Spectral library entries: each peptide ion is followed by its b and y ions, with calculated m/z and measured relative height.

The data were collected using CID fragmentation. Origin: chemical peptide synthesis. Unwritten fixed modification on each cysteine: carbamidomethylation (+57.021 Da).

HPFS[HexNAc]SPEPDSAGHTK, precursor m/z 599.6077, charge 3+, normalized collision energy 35
235.119	72	b_2
248.160	7	y_2
300.659	10	y_6++
336.653	2	b_4++
382.187	4	b_3
385.219	5	y_3
406.698	100	y_8++
428.695	1	b_6++
442.241	9	y_4
471.220	6	y_9++
493.217	10	b_7++
513.278	12	y_5
519.746	30	y_10++
541.743	6	b_8++
563.262	4	y_11++
672.299	3	b_4
678.291	1	b_11++
706.802	4	b_12++
715.337	3	y_7
759.331	3	b_5
775.331	16	b_13++
781.852	84	y_13++
812.390	64	y_8
825.855	3	b_14++
830.378	58	y_14++
985.426	17	b_7
1038.485	10	y_10
1197.506	2	b_9

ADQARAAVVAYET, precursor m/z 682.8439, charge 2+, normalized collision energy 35
249.108	6	y_2
412.171	13	y_3
441.743	2	b_9++
477.262	7	b_10++
483.209	21	y_4
525.783	1	y_10++
542.268	5	b_5
558.793	22	b_11++
582.277	26	y_5
589.812	3	y_11++
613.305	3	b_6
623.315	100	b_12++
647.325	4	y_12++
783.411	34	b_8
823.420	1	y_8
882.479	64	b_9
953.516	35	b_10
1050.558	1	y_10
1116.580	23	b_11

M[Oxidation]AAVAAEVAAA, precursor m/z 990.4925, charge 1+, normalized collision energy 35
460.222	1	b_5
531.260	4	b_6
602.314	3	y_7
660.302	10	b_7
701.383	4	y_8
759.371	33	b_8
772.420	2	y_9
830.408	58	b_9
901.445	100	b_10

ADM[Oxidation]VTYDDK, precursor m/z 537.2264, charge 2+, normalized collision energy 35
187.071	4	b_2
262.140	27	y_2
270.619	2	y_4++
334.107	30	b_3
377.167	16	y_3
433.175	19	b_4
444.194	51	y_7++
501.708	11	y_8++
641.278	100	y_5
697.286	5	b_6
740.346	51	y_6
812.313	13	b_7
887.382	20	y_7
927.340	4	b_8
1002.408	2	y_8

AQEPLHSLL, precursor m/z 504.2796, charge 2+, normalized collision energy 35
200.103	52	b_2
235.142	5	y_4++
245.186	3	y_2
329.146	45	b_3
332.218	6	y_3
404.732	15	y_7++
426.198	6	b_4
438.732	98	b_8++
469.277	24	y_4
539.282	5	b_5
582.361	1	y_5
676.341	14	b_6
679.414	100	y_6
763.373	5	b_7
808.456	97	y_7
876.457	45	b_8

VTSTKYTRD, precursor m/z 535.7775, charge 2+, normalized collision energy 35
201.123	9	b_2
290.146	3	y_2
340.684	2	b_6++
341.680	7	y_5++
389.203	3	b_4
391.194	15	y_3
392.203	9	y_6++
435.719	100	y_7++
469.259	36	b_8++
486.243	89	y_8++
517.298	39	b_5
554.257	72	y_4
680.361	5	b_6
682.352	22	y_5
781.409	1	b_7
783.400	22	y_6
870.432	42	y_7
971.479	3	y_8

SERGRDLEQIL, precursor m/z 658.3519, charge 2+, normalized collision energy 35
217.082	1	b_2
245.186	4	y_2
293.656	3	b_5++
351.170	52	b_6++
373.245	16	y_3
407.712	10	b_7++
430.204	7	b_4
443.753	3	y_7++
472.264	62	y_8++
502.287	4	y_4
536.263	92	b_9++
550.315	100	y_9++
586.306	14	b_5
592.805	73	b_10++
614.836	29	y_10++
615.371	17	y_5
701.333	42	b_6
814.417	3	b_7
886.499	2	y_7
943.521	26	y_8
1071.518	2	b_9

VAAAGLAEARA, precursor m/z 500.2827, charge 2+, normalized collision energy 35
171.113	8	b_2
242.150	14	b_3
246.156	5	y_2
313.187	15	b_4
317.193	13	y_3
344.193	2	y_7++
370.208	11	b_5
415.230	21	y_9++
446.236	33	y_4
450.749	5	y_10++
455.759	100	b_10++
483.293	47	b_6
517.273	53	y_5
554.330	16	b_7
630.357	22	y_6
683.372	10	b_8
687.378	49	y_7
754.409	5	b_9
758.416	17	y_8
829.453	25	y_9
900.490	3	y_10

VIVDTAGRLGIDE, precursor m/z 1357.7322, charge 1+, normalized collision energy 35
759.400	1	y_7
812.462	6	b_8
830.437	3	y_8
925.547	1	b_9
931.484	51	y_9
982.568	2	b_10
1046.511	3	y_10
1095.652	4	b_11
1145.580	1	y_11
1210.679	100	b_12

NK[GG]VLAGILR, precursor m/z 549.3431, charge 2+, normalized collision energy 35
175.119	5	y_1
288.203	15	y_2
321.719	4	y_6++
357.188	44	b_2
371.253	2	y_7++
401.287	4	y_3
456.257	39	b_3
458.309	34	y_4
462.287	1	b_8++
492.322	62	y_8++
529.346	41	y_5
569.341	14	b_4
640.378	13	b_5
642.430	77	y_6
697.399	3	b_6
741.498	100	y_7
810.483	10	b_7
923.567	6	b_8
983.636	1	y_8

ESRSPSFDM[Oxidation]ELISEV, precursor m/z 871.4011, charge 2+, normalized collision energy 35
334.161	21	y_3
373.183	6	b_3
447.245	9	y_4
460.215	12	b_4
560.329	5	y_5
591.740	2	b_10++
644.300	8	b_6
648.282	19	b_11++
689.372	3	y_6
704.824	73	b_12++
748.340	33	b_13++
763.364	4	y_13++
791.368	20	b_7
806.880	18	y_14++
812.862	93	b_14++
836.407	11	y_7
906.395	13	b_8
951.434	7	y_8
1053.431	9	b_9
1098.502	4	y_9
1182.473	16	b_10
1185.534	2	y_10
1282.587	14	y_11
1295.557	37	b_11
1369.619	8	y_12
1408.641	100	b_12
1495.673	12	b_13

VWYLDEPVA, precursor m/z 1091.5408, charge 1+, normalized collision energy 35
415.219	3	y_4
449.218	4	b_3
530.246	2	y_5
562.302	3	b_4
643.330	5	y_6
677.329	5	b_5
806.393	100	y_7
903.425	5	b_7
1002.493	41	b_8

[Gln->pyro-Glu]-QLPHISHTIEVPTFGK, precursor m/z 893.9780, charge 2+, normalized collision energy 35
322.176	1	b_3
351.203	10	y_3
452.250	6	y_4
459.235	26	b_4
505.775	2	b_9++
549.303	80	y_5
570.296	15	b_10++
572.319	20	b_5
608.322	1	y_11++
619.830	11	b_11++
648.372	27	y_6
659.351	15	b_6
664.864	1	y_12++
668.356	3	b_12++
718.880	1	b_13++
733.394	2	y_13++
777.414	13	y_7
781.920	45	y_14++
792.414	1	b_14++
796.410	8	b_7
820.925	3	b_15++
897.458	4	b_8
991.546	17	y_9
1010.542	8	b_9
1128.605	19	y_10
1139.584	48	b_10
1215.637	51	y_11
1238.653	100	b_11
1328.721	10	y_12
1335.706	1	b_12
1436.753	2	b_13
1465.780	2	y_13
1583.822	2	b_14
1640.843	11	b_15